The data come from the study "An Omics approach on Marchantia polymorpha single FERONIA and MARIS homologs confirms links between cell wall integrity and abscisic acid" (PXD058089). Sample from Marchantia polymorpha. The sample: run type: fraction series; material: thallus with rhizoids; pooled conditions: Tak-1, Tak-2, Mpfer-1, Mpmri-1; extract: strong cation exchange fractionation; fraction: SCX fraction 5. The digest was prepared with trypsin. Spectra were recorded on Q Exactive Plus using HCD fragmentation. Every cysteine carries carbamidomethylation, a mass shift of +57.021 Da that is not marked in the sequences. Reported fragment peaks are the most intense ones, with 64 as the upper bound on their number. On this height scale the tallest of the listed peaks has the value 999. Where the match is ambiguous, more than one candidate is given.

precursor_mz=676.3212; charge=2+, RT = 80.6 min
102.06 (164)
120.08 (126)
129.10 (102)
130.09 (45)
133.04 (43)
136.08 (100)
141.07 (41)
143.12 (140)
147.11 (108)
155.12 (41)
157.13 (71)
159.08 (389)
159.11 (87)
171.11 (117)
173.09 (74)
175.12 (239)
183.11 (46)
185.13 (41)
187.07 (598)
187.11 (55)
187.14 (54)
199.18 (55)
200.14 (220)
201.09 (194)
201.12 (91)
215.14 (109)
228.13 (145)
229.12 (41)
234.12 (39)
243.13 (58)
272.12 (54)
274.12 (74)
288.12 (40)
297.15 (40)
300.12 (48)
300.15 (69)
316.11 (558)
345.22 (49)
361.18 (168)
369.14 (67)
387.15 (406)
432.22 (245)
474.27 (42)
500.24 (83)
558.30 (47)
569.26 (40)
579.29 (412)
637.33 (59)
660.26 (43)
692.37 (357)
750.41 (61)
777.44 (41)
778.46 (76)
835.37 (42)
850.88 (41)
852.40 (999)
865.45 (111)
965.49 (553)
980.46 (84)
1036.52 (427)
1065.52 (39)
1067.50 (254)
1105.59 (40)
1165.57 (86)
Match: DAEALCLFAGER (99%)
PTMs: only the fixed ones; Molecular formula: C57H90N16O20S; Calculated mass: 1350.6238 Da; Intensity explained: 70%; Bond coverage: 9 of 11; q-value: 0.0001
Peak assignments: 102.06 (immonium E), 120.08 (immonium F), 133.04 (immonium C(cam)), 157.13 (internal AL-CO), 159.08 (a2), 173.09 (internal AE-CO), 175.12 (y1), 185.13 (internal AL), 187.07 (b2), 201.09 (internal AE), 272.12 (internal AEA), 274.12 (internal LC), 288.12 (a3), 316.11 (b3), 361.18 (y3), 369.14 (b4-H2O), 387.15 (b4), 432.22 (y4), 500.24 (b5), 579.29 (y5), 660.26 (b6), 692.37 (y6), 835.37 (y7-NH3), 852.40 (y7), 965.49 (y8), 1036.52 (y9), 1165.57 (y10)